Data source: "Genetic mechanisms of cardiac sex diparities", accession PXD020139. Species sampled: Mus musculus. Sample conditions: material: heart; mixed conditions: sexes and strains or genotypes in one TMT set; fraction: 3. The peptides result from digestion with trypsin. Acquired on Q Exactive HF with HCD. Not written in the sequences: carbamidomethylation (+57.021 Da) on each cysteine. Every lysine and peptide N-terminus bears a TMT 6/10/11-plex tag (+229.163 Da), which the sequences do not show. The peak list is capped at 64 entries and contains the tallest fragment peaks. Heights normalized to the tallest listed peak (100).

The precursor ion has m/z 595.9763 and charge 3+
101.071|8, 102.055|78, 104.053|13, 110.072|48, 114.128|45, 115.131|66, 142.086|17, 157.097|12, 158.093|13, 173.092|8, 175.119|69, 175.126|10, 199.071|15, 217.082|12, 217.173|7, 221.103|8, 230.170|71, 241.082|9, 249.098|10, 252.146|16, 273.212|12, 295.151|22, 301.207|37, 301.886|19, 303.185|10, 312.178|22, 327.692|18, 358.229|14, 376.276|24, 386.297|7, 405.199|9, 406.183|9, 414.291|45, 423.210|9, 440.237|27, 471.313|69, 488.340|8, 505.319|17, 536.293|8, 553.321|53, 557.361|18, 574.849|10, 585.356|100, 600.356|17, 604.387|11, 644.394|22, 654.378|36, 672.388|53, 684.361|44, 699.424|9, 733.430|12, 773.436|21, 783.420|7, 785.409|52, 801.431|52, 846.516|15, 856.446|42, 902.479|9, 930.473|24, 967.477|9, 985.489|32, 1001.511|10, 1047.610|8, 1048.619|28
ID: ALGNSEEATMLQHR
ID confidence: almost certain, 99%
Not ruled out: none close
Modifications: only the fixed ones | Matched intensity: 73% | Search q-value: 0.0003 | Observed mass: 1784.907 Da | Residues the ladder does not order: none
Ion assignments: 175.119 y1, 312.178 y2, 440.237 y3, 553.321 y4, 684.361 y5, 785.409 y6, 856.446 y7, 985.489 y8, 301.207 b1, 414.291 b2, 471.313 b3, 585.356 b4, 672.388 b5, 801.431 b6, 930.473 b7, 1001.511 b8, 158.093 y1-NH3, 295.151 y2-NH3, 423.210 y3-NH3, 536.293 y4-NH3, 967.477 y8-H2O, 654.378 b5-H2O, 783.420 b6-H2O, 273.212 a1, 386.297 a2, 557.361 a4, 644.394 a5, 773.436 a6, 902.479 a7, 173.092 internal AT, 199.071 internal SE-H2O, 217.082 internal SE, 101.071 Imm-Q, 102.055 Imm-E, 104.053 Imm-M, 110.072 Imm-H, 230.170 whole tag